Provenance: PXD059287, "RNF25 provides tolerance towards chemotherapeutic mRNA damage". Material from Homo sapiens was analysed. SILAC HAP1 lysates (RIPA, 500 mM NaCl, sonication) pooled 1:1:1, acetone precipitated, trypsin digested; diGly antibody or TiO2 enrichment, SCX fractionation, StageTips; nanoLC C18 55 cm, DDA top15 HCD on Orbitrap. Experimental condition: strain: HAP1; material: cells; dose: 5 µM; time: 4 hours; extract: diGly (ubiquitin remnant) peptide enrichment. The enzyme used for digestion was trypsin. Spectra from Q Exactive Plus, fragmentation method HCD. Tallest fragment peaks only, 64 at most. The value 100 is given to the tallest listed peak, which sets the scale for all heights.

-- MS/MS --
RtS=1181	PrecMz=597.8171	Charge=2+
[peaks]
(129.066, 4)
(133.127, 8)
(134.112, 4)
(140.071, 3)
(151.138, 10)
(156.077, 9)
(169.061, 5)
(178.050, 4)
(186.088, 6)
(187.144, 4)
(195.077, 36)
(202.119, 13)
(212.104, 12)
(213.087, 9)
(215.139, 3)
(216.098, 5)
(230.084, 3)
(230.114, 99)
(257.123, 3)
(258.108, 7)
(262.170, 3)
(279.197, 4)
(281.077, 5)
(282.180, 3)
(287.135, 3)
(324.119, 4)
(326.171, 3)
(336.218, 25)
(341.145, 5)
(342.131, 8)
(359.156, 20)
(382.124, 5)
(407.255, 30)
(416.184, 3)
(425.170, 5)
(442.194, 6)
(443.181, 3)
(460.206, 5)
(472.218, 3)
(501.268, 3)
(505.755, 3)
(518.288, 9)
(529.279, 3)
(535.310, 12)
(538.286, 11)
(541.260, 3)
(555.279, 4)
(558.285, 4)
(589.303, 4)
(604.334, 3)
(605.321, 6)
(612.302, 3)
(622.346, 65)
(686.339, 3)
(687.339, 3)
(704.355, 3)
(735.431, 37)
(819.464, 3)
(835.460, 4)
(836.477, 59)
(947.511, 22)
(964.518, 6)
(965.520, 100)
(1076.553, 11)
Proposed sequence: TQETLSQAGQK(+4.03) (confidence 99%)
Theoretical neutral mass: 1193.6190 Da; Error: +0.6 ppm; Intensity explained: 83%; Backbone bonds with an ion: 9 of 10; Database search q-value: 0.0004; Source protein: Tumor protein D54 (TPD52L2, O43399); Position in protein: 129-139; Order taken from the database: T1-Q2
Ions assigned: [(965.52, "y9"), (230.11, "b2"), (622.35, "y6"), (836.48, "y8"), (735.43, "y7"), (407.26, "y4"), (336.22, "y3"), (947.51, "y9-H2O"), (359.16, "b3"), (202.12, "a2"), (212.10, "b2-H2O"), (535.31, "y5"), (538.29, "y10-H2O^2"), (1076.55, "y10-NH3"), (151.14, "y1"), (213.09, "b2-NH3"), (518.29, "y5-NH3"), (133.13, "y1-H2O"), (342.13, "b3-NH3"), (258.11, "internal QE"), (442.19, "b4-H2O"), (605.32, "y6-NH3"), (186.09, "internal GQ"), (341.15, "b3-H2O"), (460.21, "b4"), (216.10, "internal SQ"), (129.07, "internal AG"), (279.20, "y2"), (134.11, "y1-NH3"), (589.30, "parent-NH3^2"), (555.28, "b5-H2O"), (187.14, "internal TL-CO"), (287.14, "internal SQA"), (257.12, "internal QAG"), (262.17, "y2-NH3"), (604.33, "y6-H2O"), (215.14, "internal TL"), (443.18, "b4-NH3")]